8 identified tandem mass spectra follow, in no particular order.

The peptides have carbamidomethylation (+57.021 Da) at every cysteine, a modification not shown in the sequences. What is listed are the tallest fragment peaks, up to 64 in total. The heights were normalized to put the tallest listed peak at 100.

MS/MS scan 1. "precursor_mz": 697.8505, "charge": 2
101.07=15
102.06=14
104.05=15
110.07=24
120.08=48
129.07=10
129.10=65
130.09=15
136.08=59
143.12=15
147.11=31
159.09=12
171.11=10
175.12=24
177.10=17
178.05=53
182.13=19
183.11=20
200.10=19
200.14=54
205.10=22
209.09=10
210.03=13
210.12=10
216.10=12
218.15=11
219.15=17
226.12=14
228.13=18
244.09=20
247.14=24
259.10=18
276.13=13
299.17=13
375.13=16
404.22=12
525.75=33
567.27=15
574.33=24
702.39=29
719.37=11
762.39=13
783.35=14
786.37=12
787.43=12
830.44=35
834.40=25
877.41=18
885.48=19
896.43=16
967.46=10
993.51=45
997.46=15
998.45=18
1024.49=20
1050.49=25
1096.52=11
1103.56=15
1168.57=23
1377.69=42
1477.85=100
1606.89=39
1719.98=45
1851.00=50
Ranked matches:
  QVAVYDWSEAVK (confident, 98%)
Modifications: none
Elemental formula: C64H95N15O20
Peak labels:
101.07=15 a1+
102.06=14 immonium E
104.05=15 ?
110.07=24 ?
120.08=48 ?
129.07=10 ?
129.10=65 y1-H2O+
130.09=15 y1-NH3+
136.08=59 immonium Y
143.12=15 ?
147.11=31 y1+
159.09=12 immonium W
171.11=10 ?
175.12=24 ?
177.10=17 ?
178.05=53 ?
182.13=19 ?
183.11=20 ?
200.10=19 ?
200.14=54 a2+
205.10=22 ?
209.09=10 ?
210.03=13 ?
210.12=10 b2-H2O+
216.10=12 ?
218.15=11 ?
219.15=17 ?
226.12=14 ?
228.13=18 b2+
244.09=20 ?
247.14=24 ?
259.10=18 ?
276.13=13 ?
299.17=13 b3+
375.13=16 ?
404.22=12 ?
525.75=33 ?
567.27=15 ?
574.33=24 ?
702.39=29 ?
719.37=11 y6+
762.39=13 ?
783.35=14 ?
786.37=12 ?
787.43=12 ?
830.44=35 ?
834.40=25 y7+
877.41=18 ?
885.48=19 ?
896.43=16 ?
967.46=10 ?
993.51=45 ?
997.46=15 y8+
998.45=18 y8+ isotope
1024.49=20 ?
1050.49=25 ?
1096.52=11 y9+
1103.56=15 ?
1168.57=23 ?
1377.69=42 ?
1477.85=100 ?
1606.89=39 ?
1719.98=45 ?
1851.00=50 ?

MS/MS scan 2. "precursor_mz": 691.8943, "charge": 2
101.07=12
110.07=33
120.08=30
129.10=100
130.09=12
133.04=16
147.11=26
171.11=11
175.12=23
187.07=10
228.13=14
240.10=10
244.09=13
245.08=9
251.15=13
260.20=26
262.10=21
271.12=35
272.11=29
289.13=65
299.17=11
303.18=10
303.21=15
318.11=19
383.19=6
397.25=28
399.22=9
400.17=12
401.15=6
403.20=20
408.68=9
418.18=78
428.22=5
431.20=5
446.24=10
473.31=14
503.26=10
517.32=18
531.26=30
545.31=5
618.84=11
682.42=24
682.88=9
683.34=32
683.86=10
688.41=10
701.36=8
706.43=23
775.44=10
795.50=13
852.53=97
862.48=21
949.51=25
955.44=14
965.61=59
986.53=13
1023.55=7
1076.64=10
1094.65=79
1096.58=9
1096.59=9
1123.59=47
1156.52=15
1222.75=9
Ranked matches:
  CKEIGITALHIK (confident, 99%)
Modifications: only the fixed ones
Elemental formula: C61H107N17O17S
Peak labels:
101.07=12 ?
110.07=33 immonium H
120.08=30 ?
129.10=100 y1-H2O+
130.09=12 y1-NH3+
133.04=16 a1+
147.11=26 y1+
171.11=11 int. IG
175.12=23 ?
187.07=10 ?
228.13=14 ?
240.10=10 ?
244.09=13 ?
245.08=9 ?
251.15=13 int. LH
260.20=26 y2+
262.10=21 ?
271.12=35 b2-H2O+
272.11=29 b2-NH3+
289.13=65 b2+
299.17=11 ?
303.18=10 ?
303.21=15 ?
318.11=19 ?
383.19=6 ?
397.25=28 y3+
399.22=9 ?
400.17=12 b3-H2O+
401.15=6 b3-NH3+
403.20=20 ?
408.68=9 ?
418.18=78 b3+
428.22=5 b8-H2O++
431.20=5 ?
446.24=10 ?
473.31=14 ?
503.26=10 a4+
517.32=18 ?
531.26=30 b4+
545.31=5 ?
618.84=11 b11++
682.42=24 y6+
682.88=9 precursor-H2O++
683.34=32 ?
683.86=10 ?
688.41=10 ?
701.36=8 b6+
706.43=23 ?
775.44=10 ?
795.50=13 y7+
852.53=97 y8+
862.48=21 ?
949.51=25 ?
955.44=14 ?
965.61=59 y9+
986.53=13 b9+
1023.55=7 ?
1076.64=10 y10-H2O+
1094.65=79 y10+
1096.58=9 ?
1096.59=9 ?
1123.59=47 b10+
1156.52=15 ?
1222.75=9 y11+

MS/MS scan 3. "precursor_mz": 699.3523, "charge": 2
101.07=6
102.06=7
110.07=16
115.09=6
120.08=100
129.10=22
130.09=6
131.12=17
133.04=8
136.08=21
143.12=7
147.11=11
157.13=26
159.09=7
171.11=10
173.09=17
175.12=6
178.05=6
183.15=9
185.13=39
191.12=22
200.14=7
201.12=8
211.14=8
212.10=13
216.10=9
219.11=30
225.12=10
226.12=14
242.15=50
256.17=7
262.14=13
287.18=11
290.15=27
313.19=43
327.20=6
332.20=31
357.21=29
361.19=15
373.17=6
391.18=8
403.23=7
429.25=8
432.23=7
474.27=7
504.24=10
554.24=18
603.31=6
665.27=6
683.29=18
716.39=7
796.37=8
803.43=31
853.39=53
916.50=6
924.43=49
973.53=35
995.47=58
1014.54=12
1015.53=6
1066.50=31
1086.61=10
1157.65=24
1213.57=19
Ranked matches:
  LAFAAAGIEYEDK (confident, 99%)
Modifications: none
Elemental formula: C64H96N14O21
Peak labels:
101.07=6 ?
102.06=7 immonium E
110.07=16 ?
115.09=6 ?
120.08=100 immonium F
129.10=22 y1-H2O+
130.09=6 y1-NH3+
131.12=17 ?
133.04=8 ?
136.08=21 immonium Y
143.12=7 int. GI-CO
147.11=11 y1+
157.13=26 a2+
159.09=7 ?
171.11=10 int. GI
173.09=17 ?
175.12=6 ?
178.05=6 ?
183.15=9 ?
185.13=39 b2+
191.12=22 int. AF-CO
200.14=7 ?
201.12=8 ?
211.14=8 ?
212.10=13 ?
216.10=9 ?
219.11=30 int. AF
225.12=10 ?
226.12=14 ?
242.15=50 int. AGI
256.17=7 ?
262.14=13 y2+
287.18=11 ?
290.15=27 int. AFA
313.19=43 int. AAGI
327.20=6 ?
332.20=31 b3+
357.21=29 ?
361.19=15 int. AFAA
373.17=6 y3-H2O+
391.18=8 y3+
403.23=7 b4+
429.25=8 ?
432.23=7 ?
474.27=7 b5+
504.24=10 ?
554.24=18 y4+
603.31=6 ?
665.27=6 y5-H2O+
683.29=18 y5+
716.39=7 ?
796.37=8 y6+
803.43=31 ?
853.39=53 y7+
916.50=6 ?
924.43=49 y8+
973.53=35 ?
995.47=58 y9+
1014.54=12 ?
1015.53=6 ?
1066.50=31 y10+
1086.61=10 ?
1157.65=24 ?
1213.57=19 y11+

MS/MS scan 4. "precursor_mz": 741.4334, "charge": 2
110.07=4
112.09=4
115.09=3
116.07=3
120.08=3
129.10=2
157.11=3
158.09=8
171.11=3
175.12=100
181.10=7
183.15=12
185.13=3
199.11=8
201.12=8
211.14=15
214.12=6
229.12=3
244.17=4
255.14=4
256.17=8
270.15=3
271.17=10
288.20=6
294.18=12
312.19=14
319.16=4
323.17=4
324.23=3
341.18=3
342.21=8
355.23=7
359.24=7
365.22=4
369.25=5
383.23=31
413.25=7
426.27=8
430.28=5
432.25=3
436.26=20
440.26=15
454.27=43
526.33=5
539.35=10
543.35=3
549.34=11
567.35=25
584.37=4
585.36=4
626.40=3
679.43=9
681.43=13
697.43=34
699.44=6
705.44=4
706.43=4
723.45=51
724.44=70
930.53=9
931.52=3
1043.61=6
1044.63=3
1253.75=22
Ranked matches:
  EVPLISNAILIGDK (probable, 90%)
Modifications: none
Elemental formula: C67H116N16O21
Peak labels:
110.07=4 ?
112.09=4 ?
115.09=3 ?
116.07=3 ?
120.08=3 ?
129.10=2 y1-H2O+
157.11=3 ?
158.09=8 ?
171.11=3 ?
175.12=100 ?
181.10=7 ?
183.15=12 ?
185.13=3 ?
199.11=8 ?
201.12=8 a2+
211.14=15 ?
214.12=6 ?
229.12=3 b2+
244.17=4 ?
255.14=4 ?
256.17=8 ?
270.15=3 ?
271.17=10 ?
288.20=6 ?
294.18=12 ?
312.19=14 ?
319.16=4 y3+
323.17=4 ?
324.23=3 ?
341.18=3 ?
342.21=8 ?
355.23=7 ?
359.24=7 ?
365.22=4 ?
369.25=5 ?
383.23=31 ?
413.25=7 y8-H2O++
426.27=8 ?
430.28=5 ?
432.25=3 y4+
436.26=20 ?
440.26=15 ?
454.27=43 ?
526.33=5 ?
539.35=10 ?
543.35=3 ?
549.34=11 ?
567.35=25 ?
584.37=4 ?
585.36=4 ?
626.40=3 ?
679.43=9 ?
681.43=13 ?
697.43=34 ?
699.44=6 ?
705.44=4 ?
706.43=4 ?
723.45=51 ?
724.44=70 ?
930.53=9 y9+
931.52=3 ?
1043.61=6 y10+
1044.63=3 ?
1253.75=22 y12+

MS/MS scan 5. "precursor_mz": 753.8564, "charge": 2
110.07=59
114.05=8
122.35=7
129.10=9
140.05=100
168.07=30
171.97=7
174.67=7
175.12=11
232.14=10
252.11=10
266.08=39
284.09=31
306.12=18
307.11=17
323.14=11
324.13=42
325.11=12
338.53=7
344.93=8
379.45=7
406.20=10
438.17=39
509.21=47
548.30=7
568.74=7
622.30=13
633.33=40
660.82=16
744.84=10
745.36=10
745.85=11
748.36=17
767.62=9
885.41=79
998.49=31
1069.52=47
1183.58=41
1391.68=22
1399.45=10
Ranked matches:
  DAHNALHDVQSSGR (confident, 99%)
Modifications: none
Elemental formula: C60H95N23O23
Peak labels:
110.07=59 immonium H
114.05=8 ?
122.35=7 ?
129.10=9 ?
140.05=100 ?
168.07=30 ?
171.97=7 ?
174.67=7 ?
175.12=11 y1+
232.14=10 y2+
252.11=10 int. HN
266.08=39 ?
284.09=31 ?
306.12=18 b3-H2O+
307.11=17 ?
323.14=11 int. AHN
324.13=42 b3+
325.11=12 ?
338.53=7 ?
344.93=8 ?
379.45=7 ?
406.20=10 y4+
438.17=39 b4+
509.21=47 b5+
548.30=7 ?
568.74=7 ?
622.30=13 b6+
633.33=40 y6+
660.82=16 y12++
744.84=10 precursor-H2O++
745.36=10 ?
745.85=11 ?
748.36=17 y7+
767.62=9 ?
885.41=79 y8+
998.49=31 y9+
1069.52=47 y10+
1183.58=41 y11+
1391.68=22 y13+
1399.45=10 ?

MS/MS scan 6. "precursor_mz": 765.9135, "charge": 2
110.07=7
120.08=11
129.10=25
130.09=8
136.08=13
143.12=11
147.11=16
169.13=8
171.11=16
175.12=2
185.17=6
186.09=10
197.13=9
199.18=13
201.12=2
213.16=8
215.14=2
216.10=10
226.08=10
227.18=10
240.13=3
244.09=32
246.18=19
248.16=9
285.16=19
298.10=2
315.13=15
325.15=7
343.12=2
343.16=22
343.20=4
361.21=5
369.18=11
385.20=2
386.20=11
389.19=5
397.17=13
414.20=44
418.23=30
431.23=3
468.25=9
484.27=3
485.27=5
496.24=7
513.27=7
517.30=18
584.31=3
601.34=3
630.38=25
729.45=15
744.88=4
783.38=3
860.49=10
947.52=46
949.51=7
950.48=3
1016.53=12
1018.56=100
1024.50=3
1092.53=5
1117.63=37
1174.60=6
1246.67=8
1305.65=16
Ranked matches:
  VANEVASMVLVGDVK (confident, 99%)
Modifications: none
Elemental formula: C66H115N17O22S
Peak labels:
110.07=7 ?
120.08=11 ?
129.10=25 y1-H2O+
130.09=8 y1-NH3+
136.08=13 ?
143.12=11 a2+
147.11=16 y1+
169.13=8 ?
171.11=16 b2+
175.12=2 ?
185.17=6 int. VL-CO
186.09=10 int. AN
197.13=9 ?
199.18=13 ?
201.12=2 ?
213.16=8 int. VL
215.14=2 ?
216.10=10 int. NE-CO
226.08=10 int. NE-H2O
227.18=10 ?
240.13=3 ?
244.09=32 int. NE
246.18=19 y2+
248.16=9 ?
285.16=19 b3+
298.10=2 ?
315.13=15 int. ANE
325.15=7 int. NEV-H2O
343.12=2 ?
343.16=22 int. NEV
343.20=4 y3-H2O+
361.21=5 y3+
369.18=11 ?
385.20=2 ?
386.20=11 a4+
389.19=5 int. VASM
397.17=13 b4-NH3+
414.20=44 b4+
418.23=30 y4+
431.23=3 int. SMVL
468.25=9 ?
484.27=3 ?
485.27=5 a5+
496.24=7 b5-NH3+
513.27=7 b5+
517.30=18 y5+
584.31=3 ?
601.34=3 ?
630.38=25 y6+
729.45=15 y7+
744.88=4 ?
783.38=3 ?
860.49=10 y8+
947.52=46 y9+
949.51=7 ?
950.48=3 ?
1016.53=12 ?
1018.56=100 y10+
1024.50=3 ?
1092.53=5 ?
1117.63=37 y11+
1174.60=6 ?
1246.67=8 y12+
1305.65=16 ?

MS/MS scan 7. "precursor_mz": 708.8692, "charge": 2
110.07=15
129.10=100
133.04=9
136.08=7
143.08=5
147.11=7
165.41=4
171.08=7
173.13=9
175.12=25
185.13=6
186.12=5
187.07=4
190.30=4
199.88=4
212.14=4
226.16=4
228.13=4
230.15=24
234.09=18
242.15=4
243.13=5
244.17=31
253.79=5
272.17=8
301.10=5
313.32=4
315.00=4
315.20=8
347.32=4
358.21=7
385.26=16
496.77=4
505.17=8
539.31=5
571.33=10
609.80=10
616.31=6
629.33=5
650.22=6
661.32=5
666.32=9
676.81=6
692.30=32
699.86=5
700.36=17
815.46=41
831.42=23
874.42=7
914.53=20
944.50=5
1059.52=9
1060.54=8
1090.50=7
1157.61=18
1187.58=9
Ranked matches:
  TKQDLTTEDIPR (confident, 99%)
Modifications: none
Elemental formula: C59H101N17O23
Peak labels:
110.07=15 ?
129.10=100 ?
133.04=9 ?
136.08=7 ?
143.08=5 ?
147.11=7 ?
165.41=4 ?
171.08=7 ?
173.13=9 ?
175.12=25 y1+
185.13=6 ?
186.12=5 ?
187.07=4 ?
190.30=4 ?
199.88=4 ?
212.14=4 b2-H2O+
226.16=4 ?
228.13=4 ?
230.15=24 b2+
234.09=18 ?
242.15=4 ?
243.13=5 ?
244.17=31 ?
253.79=5 ?
272.17=8 y2+
301.10=5 ?
313.32=4 ?
315.00=4 ?
315.20=8 ?
347.32=4 ?
358.21=7 b3+
385.26=16 y3+
496.77=4 ?
505.17=8 ?
539.31=5 ?
571.33=10 ?
609.80=10 ?
616.31=6 ?
629.33=5 y5+
650.22=6 ?
661.32=5 ?
666.32=9 ?
676.81=6 ?
692.30=32 ?
699.86=5 precursor-H2O++
700.36=17 precursor-NH3++
815.46=41 ?
831.42=23 y7+
874.42=7 ?
914.53=20 ?
944.50=5 y8+
1059.52=9 y9+
1060.54=8 ?
1090.50=7 ?
1157.61=18 ?
1187.58=9 y10+

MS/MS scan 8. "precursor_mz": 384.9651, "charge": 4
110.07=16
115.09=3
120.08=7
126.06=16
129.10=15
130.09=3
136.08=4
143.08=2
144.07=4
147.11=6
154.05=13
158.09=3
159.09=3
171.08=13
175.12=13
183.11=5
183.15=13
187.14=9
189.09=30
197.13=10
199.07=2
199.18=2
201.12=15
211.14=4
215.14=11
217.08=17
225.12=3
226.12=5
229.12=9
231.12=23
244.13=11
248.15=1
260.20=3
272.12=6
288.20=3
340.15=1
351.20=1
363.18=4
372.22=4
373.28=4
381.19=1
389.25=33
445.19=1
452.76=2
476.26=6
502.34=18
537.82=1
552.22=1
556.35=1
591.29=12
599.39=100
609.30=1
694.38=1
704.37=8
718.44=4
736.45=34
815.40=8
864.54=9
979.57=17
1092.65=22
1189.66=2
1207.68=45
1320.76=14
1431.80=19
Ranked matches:
  SELDIDKHPLTIR (confident, 99%)
Modifications: none
Elemental formula: C67H113N19O22
Peak labels:
110.07=16 immonium H
115.09=3 ?
120.08=7 ?
126.06=16 ?
129.10=15 ?
130.09=3 ?
136.08=4 ?
143.08=2 ?
144.07=4 ?
147.11=6 ?
154.05=13 ?
158.09=3 y1-NH3+
159.09=3 ?
171.08=13 ?
175.12=13 y1+
183.11=5 ?
183.15=13 int. PL-CO
187.14=9 int. LT-CO
189.09=30 a2+
197.13=10 int. LT-H2O
199.07=2 b2-H2O+
199.18=2 ?
201.12=15 int. LD-CO
211.14=4 int. PL
215.14=11 int. LT
217.08=17 b2+
225.12=3 ?
226.12=5 ?
229.12=9 int. LD
231.12=23 ?
244.13=11 int. DK
248.15=1 ?
260.20=3 ?
272.12=6 ?
288.20=3 y2+
340.15=1 ?
351.20=1 ?
363.18=4 ?
372.22=4 y3-NH3+
373.28=4 ?
381.19=1 int. DKH
389.25=33 y3+
445.19=1 b4+
452.76=2 ?
476.26=6 ?
502.34=18 y4+
537.82=1 y9-H2O++
552.22=1 ?
556.35=1 ?
591.29=12 ?
599.39=100 y5+
609.30=1 ?
694.38=1 ?
704.37=8 ?
718.44=4 y6-H2O+
736.45=34 y6+
815.40=8 ?
864.54=9 y7+
979.57=17 y8+
1092.65=22 y9+
1189.66=2 y10-H2O+
1207.68=45 y10+
1320.76=14 y11+
1431.80=19 y12-H2O+

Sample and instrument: Species of origin: Nematostella vectensis. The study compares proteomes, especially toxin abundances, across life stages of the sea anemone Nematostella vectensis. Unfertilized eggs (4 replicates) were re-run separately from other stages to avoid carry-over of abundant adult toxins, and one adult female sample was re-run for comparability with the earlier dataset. Protease: trypsin. Mass spectrometer used: Q Exactive. The peak lists were processed by MaxQuant, which moves fragments of known charge to their 1+ m/z.